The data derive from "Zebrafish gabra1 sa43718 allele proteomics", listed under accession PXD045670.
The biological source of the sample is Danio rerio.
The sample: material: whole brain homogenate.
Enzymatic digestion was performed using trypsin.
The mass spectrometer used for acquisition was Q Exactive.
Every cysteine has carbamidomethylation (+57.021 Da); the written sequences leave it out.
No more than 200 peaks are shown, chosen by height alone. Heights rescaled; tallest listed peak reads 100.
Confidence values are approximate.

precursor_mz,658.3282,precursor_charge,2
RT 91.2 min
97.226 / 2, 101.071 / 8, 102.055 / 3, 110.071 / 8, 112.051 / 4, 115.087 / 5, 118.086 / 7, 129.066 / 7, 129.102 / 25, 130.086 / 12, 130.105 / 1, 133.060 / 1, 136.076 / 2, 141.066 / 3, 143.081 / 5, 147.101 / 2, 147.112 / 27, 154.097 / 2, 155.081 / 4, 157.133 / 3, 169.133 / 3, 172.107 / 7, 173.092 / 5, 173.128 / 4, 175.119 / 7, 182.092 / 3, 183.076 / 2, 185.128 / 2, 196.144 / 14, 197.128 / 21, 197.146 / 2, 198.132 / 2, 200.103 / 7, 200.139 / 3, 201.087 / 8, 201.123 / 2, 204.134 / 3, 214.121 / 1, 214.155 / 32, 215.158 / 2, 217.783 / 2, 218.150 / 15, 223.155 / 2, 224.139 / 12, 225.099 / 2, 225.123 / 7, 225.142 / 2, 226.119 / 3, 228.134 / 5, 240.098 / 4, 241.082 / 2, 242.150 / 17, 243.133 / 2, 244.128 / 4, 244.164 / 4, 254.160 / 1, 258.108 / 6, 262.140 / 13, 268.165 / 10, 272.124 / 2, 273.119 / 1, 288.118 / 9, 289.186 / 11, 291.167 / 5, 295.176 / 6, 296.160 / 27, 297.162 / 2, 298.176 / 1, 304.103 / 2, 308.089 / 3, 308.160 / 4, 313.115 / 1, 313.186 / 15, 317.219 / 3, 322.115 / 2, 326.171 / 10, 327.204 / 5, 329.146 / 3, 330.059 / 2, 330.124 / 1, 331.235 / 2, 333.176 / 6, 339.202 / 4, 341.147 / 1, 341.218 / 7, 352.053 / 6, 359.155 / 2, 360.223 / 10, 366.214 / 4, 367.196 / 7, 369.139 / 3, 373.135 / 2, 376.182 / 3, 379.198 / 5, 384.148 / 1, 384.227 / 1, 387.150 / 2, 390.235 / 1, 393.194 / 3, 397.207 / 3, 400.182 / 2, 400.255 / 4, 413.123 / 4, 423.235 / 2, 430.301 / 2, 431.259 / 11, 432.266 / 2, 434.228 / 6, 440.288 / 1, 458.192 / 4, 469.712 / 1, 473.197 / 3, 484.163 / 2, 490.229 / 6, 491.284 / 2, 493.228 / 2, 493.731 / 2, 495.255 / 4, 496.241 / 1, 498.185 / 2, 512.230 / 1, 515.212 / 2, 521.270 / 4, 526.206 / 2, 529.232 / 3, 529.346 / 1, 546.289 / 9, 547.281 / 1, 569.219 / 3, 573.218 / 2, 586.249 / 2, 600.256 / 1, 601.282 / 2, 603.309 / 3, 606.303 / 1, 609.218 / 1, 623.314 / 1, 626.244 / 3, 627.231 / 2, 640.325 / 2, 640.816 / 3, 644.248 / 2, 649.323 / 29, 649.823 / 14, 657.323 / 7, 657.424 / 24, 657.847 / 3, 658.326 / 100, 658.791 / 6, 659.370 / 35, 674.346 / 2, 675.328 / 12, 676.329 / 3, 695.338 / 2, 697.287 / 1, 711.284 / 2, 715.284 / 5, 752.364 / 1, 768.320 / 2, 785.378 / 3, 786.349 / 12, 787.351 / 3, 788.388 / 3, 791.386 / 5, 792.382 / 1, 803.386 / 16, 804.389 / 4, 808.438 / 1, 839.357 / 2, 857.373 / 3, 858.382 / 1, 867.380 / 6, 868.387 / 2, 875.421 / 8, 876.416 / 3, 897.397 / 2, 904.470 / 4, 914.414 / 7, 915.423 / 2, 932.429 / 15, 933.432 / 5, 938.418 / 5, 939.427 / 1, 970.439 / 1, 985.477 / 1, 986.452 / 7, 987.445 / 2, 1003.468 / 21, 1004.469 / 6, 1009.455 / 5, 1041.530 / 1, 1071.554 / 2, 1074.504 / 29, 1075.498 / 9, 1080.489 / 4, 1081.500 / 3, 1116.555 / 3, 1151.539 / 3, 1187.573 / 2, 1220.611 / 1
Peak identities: y1 at 147.112; y2 at 218.150; y3 at 289.186; y4 at 360.223; y5 at 431.259; y6 at 546.289; y7 at 675.328; y8 at 803.386; y9 at 932.429; y10 at 1003.468; y11 at 1074.504; b2 at 242.150; b3 at 313.186; b4 at 384.227; y1-H2O at 129.102; y1-NH3 at 130.086; y2-H2O at 200.139; y2-NH3 at 201.123; y8-H2O at 785.378; y8-H2O 2+ at 393.194; y9-H2O at 914.414; y10-H2O 2+ at 493.228; b2-H2O at 224.139; b2-NH3 at 225.123; b3-H2O at 295.176; b3-NH3 at 296.160; b4-H2O at 366.214; b4-NH3 at 367.196; b5-H2O at 495.255; b5-NH3 at 496.241; b6-H2O at 623.314; b8-H2O at 867.380; b9-H2O at 938.418; b10-H2O at 1009.455; b11-H2O at 1080.489; b12-H2O at 1151.539; a1 at 101.071; a2 at 214.155; p-H2O 2+ at 649.323; p 2+ at 658.326; int. AA-CO at 115.087; int. AA at 143.081; int. LA-CO at 157.133; int. AE-CO at 173.092; int. AE-H2O at 183.076; int. LA at 185.128; int. AE at 201.087; int. EQ-H2O at 240.098; int. EQ at 258.108; int. AAE at 272.124; int. AEQ at 329.146; int. EQE-H2O at 369.139; int. QED at 373.135; int. EQE at 387.150; int. AAEQ at 400.182; imm(E) at 102.055; y1-H2O M+1 at 130.105; a2 M+1 at 215.158; b2-H2O M+1 at 225.142; b3-NH3 M+1 at 297.162; y5 M+1 at 432.266; y10-H2O 2+ M+1 at 493.731; p-H2O 2+ M+1 at 649.823; y7 M+1 at 676.329; y8 M+1 at 804.389; b8-H2O M+1 at 868.387; y9-H2O M+1 at 915.423; y9 M+1 at 933.432; b9-H2O M+1 at 939.427; y10 M+1 at 1004.469; y11 M+1 at 1075.498; b11-H2O M+1 at 1081.500
Likeliest peptide: QLAAEQEDAAAAK
P(correct): 0.99
Alternatives: none close
Modifications: none; Formula: C54H90N16O22; Calculated mass: 1314.6416 Da; Error: +0.2 ppm; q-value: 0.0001; Protein's organism: Danio rerio; Neutral mass: 1314.642 Da; Order not shown by the fragments: Q1-L2